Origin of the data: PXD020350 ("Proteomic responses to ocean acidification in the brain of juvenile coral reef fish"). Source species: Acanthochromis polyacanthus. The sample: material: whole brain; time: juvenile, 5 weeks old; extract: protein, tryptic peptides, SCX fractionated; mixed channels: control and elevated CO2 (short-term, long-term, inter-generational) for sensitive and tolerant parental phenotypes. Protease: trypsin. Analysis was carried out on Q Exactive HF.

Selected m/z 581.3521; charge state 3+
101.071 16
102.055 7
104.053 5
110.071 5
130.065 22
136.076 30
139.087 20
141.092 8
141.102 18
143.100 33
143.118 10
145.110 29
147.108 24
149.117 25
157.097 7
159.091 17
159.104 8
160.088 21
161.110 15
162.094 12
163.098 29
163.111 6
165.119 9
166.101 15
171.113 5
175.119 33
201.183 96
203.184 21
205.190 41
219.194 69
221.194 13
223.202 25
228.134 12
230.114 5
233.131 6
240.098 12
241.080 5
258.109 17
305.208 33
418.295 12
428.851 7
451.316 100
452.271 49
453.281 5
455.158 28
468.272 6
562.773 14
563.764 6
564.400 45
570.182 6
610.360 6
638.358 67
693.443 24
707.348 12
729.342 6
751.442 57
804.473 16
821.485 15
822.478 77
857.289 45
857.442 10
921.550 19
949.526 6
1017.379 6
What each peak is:
451.316 → y1
564.400 → y2
693.443 → y3
638.358 → b2
751.442 → b3
822.478 → b4
921.550 → b5
452.271 → y5-NH3²⁺
804.473 → b4-H2O
610.360 → a2
101.071 → immonium Q
102.055 → immonium E
159.091 → immonium W
Candidates, best first:
#1 (+304.21)-FWLAVQELK(+304.21)	0.99
Mods: an iTRAQ 8-plex tag on the N-terminus and an iTRAQ 8-plex tag on K9; Formula: C70[13C]14H132N18[15N]2O19; Precursor mass error: -2.5 ppm; Explained intensity: 35%; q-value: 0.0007; Order not fixed by the main ion series: F1-W2